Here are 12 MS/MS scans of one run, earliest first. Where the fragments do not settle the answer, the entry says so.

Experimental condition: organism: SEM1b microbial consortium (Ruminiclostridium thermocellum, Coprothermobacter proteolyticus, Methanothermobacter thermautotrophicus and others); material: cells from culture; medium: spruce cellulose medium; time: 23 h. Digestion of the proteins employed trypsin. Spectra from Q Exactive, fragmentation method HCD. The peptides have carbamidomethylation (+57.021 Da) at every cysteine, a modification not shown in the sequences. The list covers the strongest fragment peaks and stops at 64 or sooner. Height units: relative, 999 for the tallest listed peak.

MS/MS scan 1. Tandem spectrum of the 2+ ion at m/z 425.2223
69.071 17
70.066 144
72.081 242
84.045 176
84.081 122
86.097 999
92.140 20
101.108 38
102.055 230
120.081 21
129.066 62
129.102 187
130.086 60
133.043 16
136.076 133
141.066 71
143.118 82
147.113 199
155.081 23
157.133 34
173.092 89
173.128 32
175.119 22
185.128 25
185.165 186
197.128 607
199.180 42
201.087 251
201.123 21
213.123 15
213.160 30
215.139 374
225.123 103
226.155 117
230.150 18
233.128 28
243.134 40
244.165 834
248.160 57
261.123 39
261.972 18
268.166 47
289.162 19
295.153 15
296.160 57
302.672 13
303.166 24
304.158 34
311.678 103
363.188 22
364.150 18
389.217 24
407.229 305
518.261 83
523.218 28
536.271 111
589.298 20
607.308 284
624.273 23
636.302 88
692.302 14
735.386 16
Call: ELAEYPK
Posterior probability: 90%
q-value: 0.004
Annotation:
69.071 17 ?
70.066 144 imm(P)
72.081 242 ?
84.045 176 imm(E-H2O)
84.081 122 imm(K-NH3)
86.097 999 imm(L/I)
92.140 20 ?
101.108 38 imm(K)
102.055 230 a1
120.081 21 ?
129.066 62 ?
129.102 187 y1-H2O
130.086 60 y1-NH3
133.043 16 ?
136.076 133 imm(Y)
141.066 71 ?
143.118 82 ?
147.113 199 y1
155.081 23 ?
157.133 34 int LA-CO
173.092 89 int AE-CO
173.128 32 ?
175.119 22 ?
185.128 25 int LA
185.165 186 ?
197.128 607 ?
199.180 42 ?
201.087 251 int AE
201.123 21 ?
213.123 15 ?
213.160 30 ?
215.139 374 a2
225.123 103 b2-H2O
226.155 117 y2-H2O
230.150 18 ?
233.128 28 int YP-CO
243.134 40 b2
244.165 834 y2
248.160 57 ?
261.123 39 int YP
261.972 18 ?
268.166 47 ?
289.162 19 ?
295.153 15 y5-H2O^2+
296.160 57 b3-H2O
302.672 13 ?
303.166 24 ?
304.158 34 y5^2+
311.678 103 ?
363.188 22 ?
364.150 18 int AEY
389.217 24 y3-H2O
407.229 305 y3
518.261 83 y4-H2O
523.218 28 ?
536.271 111 y4
589.298 20 y5-H2O
607.308 284 y5
624.273 23 ?
636.302 88 ?
692.302 14 ?
735.386 16 ?

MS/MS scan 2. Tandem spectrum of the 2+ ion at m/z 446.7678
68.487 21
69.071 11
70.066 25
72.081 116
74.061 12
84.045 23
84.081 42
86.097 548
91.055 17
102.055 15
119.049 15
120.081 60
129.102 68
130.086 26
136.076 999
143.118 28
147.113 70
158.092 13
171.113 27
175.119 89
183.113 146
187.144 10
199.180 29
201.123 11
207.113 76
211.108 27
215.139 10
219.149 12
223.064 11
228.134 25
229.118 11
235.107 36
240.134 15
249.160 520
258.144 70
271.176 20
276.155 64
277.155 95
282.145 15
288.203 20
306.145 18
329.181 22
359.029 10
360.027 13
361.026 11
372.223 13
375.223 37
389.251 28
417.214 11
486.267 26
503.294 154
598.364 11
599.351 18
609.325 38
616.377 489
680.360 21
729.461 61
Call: YIINTLR
Posterior probability: 95%
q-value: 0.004
Annotation:
68.487 21 ?
69.071 11 ?
70.066 25 ?
72.081 116 ?
74.061 12 imm(T)
84.045 23 ?
84.081 42 ?
86.097 548 imm(L/I)
91.055 17 ?
102.055 15 ?
119.049 15 ?
120.081 60 ?
129.102 68 ?
130.086 26 ?
136.076 999 imm(Y)
143.118 28 ?
147.113 70 ?
158.092 13 y1-NH3
171.113 27 ?
175.119 89 y1
183.113 146 ?
187.144 10 int TL-CO
199.180 29 ?
201.123 11 ?
207.113 76 ?
211.108 27 ?
215.139 10 int TL
219.149 12 ?
223.064 11 ?
228.134 25 int IN
229.118 11 ?
235.107 36 ?
240.134 15 ?
249.160 520 a2
258.144 70 ?
271.176 20 y2-NH3
276.155 64 ?
277.155 95 b2
282.145 15 ?
288.203 20 y2
306.145 18 ?
329.181 22 int INT
359.029 10 ?
360.027 13 ?
361.026 11 ?
372.223 13 ?
375.223 37 ?
389.251 28 y3
417.214 11 ?
486.267 26 b4-H2O
503.294 154 y4
598.364 11 y5-H2O
599.351 18 y5-NH3
609.325 38 ?
616.377 489 y5
680.360 21 ?
729.461 61 y6

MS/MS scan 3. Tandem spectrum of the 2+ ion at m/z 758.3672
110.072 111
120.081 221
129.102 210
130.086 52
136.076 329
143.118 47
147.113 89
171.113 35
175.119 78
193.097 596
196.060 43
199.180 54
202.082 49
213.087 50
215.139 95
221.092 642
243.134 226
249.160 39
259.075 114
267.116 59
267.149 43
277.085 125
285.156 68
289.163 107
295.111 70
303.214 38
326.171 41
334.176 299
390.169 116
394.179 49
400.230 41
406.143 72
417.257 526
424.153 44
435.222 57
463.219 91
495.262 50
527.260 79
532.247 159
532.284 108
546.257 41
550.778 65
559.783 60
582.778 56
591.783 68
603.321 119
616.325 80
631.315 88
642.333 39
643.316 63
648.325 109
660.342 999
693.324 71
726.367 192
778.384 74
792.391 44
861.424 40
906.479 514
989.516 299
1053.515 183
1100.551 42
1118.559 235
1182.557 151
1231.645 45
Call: unknown

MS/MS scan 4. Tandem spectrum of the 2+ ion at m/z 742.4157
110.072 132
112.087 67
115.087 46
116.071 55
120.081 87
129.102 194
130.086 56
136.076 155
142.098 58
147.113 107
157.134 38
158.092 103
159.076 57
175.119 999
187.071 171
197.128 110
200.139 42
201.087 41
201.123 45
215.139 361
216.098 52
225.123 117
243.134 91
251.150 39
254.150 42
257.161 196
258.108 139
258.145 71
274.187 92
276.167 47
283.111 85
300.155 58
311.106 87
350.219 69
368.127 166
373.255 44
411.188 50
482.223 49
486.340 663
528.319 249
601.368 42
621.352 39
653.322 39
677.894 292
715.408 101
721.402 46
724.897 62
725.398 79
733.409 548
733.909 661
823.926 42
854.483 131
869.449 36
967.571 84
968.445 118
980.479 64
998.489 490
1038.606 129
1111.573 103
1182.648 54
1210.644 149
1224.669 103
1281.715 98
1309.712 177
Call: ELGEAIRNDLVVR
Posterior probability: 99%
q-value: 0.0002
Annotation:
110.072 132 ?
112.087 67 imm(R-NH3)
115.087 46 ?
116.071 55 ?
120.081 87 ?
129.102 194 ?
130.086 56 ?
136.076 155 ?
142.098 58 ?
147.113 107 ?
157.134 38 ?
158.092 103 y1-NH3
159.076 57 int GE-CO
175.119 999 y1
187.071 171 int GE
197.128 110 ?
200.139 42 ?
201.087 41 int EA
201.123 45 ?
215.139 361 a2
216.098 52 ?
225.123 117 b2-H2O
243.134 91 b2
251.150 39 ?
254.150 42 ?
257.161 196 y2-NH3
258.108 139 int GEA
258.145 71 ?
274.187 92 y2
276.167 47 ?
283.111 85 ?
300.155 58 b3
311.106 87 ?
350.219 69 ?
368.127 166 ?
373.255 44 y3
411.188 50 b4-H2O
482.223 49 b5-H2O
486.340 663 y4
528.319 249 y9^2+
601.368 42 y5
621.352 39 y11^2+
653.322 39 ?
677.894 292 y12^2+
715.408 101 y6
721.402 46 ?
724.897 62 ?
725.398 79 ?
733.409 548 parent-H2O^2+
733.909 661 parent-H2O^2+ iso1
823.926 42 ?
854.483 131 y7-NH3
869.449 36 ?
967.571 84 y8-NH3
968.445 118 ?
980.479 64 b9-H2O
998.489 490 b9
1038.606 129 y9-NH3
1111.573 103 b10
1182.648 54 a11
1210.644 149 b11
1224.669 103 y11-NH3
1281.715 98 a12
1309.712 177 b12

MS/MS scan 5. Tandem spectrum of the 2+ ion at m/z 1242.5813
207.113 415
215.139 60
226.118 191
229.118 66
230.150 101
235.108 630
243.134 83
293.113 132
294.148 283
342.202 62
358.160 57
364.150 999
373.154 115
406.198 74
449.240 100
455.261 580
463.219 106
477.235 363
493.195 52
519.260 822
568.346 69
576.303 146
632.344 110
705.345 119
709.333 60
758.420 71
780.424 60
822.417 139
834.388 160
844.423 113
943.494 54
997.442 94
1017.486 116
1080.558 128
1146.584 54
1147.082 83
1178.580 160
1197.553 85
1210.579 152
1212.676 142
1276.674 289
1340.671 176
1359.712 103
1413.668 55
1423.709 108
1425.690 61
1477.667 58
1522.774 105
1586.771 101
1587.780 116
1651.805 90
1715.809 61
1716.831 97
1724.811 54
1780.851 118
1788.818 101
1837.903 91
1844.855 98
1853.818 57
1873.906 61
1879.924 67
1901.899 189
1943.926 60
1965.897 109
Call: unidentified

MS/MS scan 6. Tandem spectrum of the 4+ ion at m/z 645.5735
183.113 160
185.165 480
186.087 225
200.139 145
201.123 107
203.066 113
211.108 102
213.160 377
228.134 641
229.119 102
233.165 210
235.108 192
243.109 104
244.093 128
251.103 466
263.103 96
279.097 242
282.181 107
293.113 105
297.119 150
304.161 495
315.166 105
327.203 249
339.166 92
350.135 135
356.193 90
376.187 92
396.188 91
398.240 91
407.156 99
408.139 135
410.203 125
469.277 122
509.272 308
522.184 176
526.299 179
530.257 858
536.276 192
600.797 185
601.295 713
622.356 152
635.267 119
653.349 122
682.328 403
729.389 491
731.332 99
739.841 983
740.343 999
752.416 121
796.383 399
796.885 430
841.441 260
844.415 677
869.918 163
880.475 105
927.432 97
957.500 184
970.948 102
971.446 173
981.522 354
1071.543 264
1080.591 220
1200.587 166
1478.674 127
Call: no reliable match

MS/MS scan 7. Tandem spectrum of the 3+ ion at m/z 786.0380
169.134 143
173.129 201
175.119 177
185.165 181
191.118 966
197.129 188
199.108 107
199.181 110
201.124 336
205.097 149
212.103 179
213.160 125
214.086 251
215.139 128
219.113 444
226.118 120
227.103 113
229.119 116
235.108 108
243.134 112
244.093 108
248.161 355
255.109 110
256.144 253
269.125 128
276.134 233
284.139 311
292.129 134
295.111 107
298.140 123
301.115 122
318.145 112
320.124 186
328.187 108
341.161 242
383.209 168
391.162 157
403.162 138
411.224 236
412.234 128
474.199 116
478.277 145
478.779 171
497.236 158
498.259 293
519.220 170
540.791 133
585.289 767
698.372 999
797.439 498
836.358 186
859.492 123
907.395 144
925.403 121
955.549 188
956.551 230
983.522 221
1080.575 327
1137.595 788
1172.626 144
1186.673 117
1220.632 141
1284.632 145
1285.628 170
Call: no confident match

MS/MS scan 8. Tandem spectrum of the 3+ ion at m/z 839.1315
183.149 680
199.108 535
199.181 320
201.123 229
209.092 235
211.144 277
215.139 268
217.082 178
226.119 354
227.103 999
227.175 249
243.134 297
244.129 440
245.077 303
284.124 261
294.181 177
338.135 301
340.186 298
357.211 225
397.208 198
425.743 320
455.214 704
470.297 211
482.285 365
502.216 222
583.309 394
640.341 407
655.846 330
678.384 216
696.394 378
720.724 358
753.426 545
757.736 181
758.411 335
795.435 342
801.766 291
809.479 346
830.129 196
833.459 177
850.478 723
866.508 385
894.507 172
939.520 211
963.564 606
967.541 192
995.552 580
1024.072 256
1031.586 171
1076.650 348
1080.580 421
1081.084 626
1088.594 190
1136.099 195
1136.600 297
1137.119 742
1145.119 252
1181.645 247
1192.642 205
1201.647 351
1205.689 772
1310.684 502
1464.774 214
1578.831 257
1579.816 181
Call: unidentified

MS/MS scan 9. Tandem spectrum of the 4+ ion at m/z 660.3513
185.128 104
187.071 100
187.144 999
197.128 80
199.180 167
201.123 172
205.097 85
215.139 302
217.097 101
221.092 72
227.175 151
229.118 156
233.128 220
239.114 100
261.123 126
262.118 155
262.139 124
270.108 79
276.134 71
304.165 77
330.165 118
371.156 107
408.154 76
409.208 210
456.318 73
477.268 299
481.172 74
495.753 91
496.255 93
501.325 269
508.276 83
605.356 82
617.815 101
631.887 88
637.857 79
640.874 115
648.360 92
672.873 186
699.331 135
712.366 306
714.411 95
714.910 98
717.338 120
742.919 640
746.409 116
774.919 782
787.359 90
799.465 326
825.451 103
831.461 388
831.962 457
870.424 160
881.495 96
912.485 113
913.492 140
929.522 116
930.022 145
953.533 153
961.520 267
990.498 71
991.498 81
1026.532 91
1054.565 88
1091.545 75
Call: TIDATTNPYLGFAAM(ox)VLAGVDGIRR
Posterior probability: 90%
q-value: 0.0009
Annotation:
185.128 104 ?
187.071 100 ?
187.144 999 a2
197.128 80 b2-H2O
199.180 167 ?
201.123 172 ?
205.097 85 ?
215.139 302 b2
217.097 101 ?
221.092 72 ?
227.175 151 ?
229.118 156 ?
233.128 220 ?
239.114 100 ?
261.123 126 ?
262.118 155 ?
262.139 124 ?
270.108 79 ?
276.134 71 int GFA
304.165 77 ?
330.165 118 b3
371.156 107 ?
408.154 76 ?
409.208 210 ?
456.318 73 ?
477.268 299 ?
481.172 74 ?
495.753 91 ?
496.255 93 ?
501.325 269 y4
508.276 83 ?
605.356 82 ?
617.815 101 ?
631.887 88 ?
637.857 79 ?
640.874 115 y13-CH4SO^2+
648.360 92 ?
672.873 186 y13^2+
699.331 135 b7-H2O
712.366 306 ?
714.411 95 y14-CH4SO^2+
714.910 98 y14-CH4SO^2+ iso1
717.338 120 b7
742.919 640 y15-CH4SO^2+
746.409 116 y14^2+
774.919 782 y15^2+
787.359 90 ?
799.465 326 y16-CH4SO^2+
825.451 103 ?
831.461 388 y16^2+
831.962 457 y16^2+ iso1
870.424 160 ?
881.495 96 ?
912.485 113 ?
913.492 140 ?
929.522 116 y18-CH4SO^2+
930.022 145 y18-CH4SO^2+ iso1
953.533 153 ?
961.520 267 y18^2+
990.498 71 ?
991.498 81 ?
1026.532 91 ?
1054.565 88 ?
1091.545 75 ?

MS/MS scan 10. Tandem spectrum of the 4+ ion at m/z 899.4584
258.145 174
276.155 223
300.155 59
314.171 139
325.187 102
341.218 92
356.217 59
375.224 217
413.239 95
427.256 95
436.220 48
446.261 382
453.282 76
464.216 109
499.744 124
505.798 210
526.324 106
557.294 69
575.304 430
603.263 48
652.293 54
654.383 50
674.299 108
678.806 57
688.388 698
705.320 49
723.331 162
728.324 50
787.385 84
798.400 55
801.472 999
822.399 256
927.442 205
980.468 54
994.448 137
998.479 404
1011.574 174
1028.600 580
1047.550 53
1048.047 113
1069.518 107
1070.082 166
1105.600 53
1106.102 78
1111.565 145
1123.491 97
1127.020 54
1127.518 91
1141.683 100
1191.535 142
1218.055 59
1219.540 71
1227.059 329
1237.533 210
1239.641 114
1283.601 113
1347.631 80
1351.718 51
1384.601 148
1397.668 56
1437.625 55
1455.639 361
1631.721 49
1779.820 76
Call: not identified
Several fragments fit a peptide of similar m/z: DKGYSTAVGDEGGFAPNLKTDEEAIQVILEAVEK (4+, m/z 899.21): y2 276.155, y3 375.224, y4 446.261, b4 464.216, y5 575.304, b6 652.293, y6 688.388, b7 723.331, y7 801.472, b8 822.399, b10 994.448, y9 1028.600, b11 1123.491, y10 1141.683, b13 1237.533, b14 1384.601, b15 1455.639, b18 1779.820

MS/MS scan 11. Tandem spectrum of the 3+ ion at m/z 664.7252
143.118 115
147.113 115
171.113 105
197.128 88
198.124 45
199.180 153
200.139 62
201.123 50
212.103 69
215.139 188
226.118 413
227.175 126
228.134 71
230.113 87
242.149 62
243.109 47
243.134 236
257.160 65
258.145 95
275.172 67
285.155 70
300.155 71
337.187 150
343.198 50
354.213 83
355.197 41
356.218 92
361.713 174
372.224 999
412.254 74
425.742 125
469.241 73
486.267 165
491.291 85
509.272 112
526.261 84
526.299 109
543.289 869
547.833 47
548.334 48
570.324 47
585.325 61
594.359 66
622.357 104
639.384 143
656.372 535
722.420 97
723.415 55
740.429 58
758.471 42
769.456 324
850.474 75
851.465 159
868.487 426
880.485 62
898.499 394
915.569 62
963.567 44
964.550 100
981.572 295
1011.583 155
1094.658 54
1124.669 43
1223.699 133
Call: no confident match

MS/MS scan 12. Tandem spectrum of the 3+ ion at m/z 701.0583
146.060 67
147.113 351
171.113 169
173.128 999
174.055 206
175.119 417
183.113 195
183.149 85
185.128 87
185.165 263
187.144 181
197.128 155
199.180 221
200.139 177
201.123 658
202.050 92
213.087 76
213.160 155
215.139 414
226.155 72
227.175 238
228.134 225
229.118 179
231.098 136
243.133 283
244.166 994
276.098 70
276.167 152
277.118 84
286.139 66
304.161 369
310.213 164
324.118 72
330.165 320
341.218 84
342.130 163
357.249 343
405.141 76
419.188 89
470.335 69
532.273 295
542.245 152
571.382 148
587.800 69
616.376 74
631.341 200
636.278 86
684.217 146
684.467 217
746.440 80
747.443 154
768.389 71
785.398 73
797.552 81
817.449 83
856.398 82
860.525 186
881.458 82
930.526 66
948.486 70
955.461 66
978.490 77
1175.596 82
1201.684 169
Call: no peptide assigned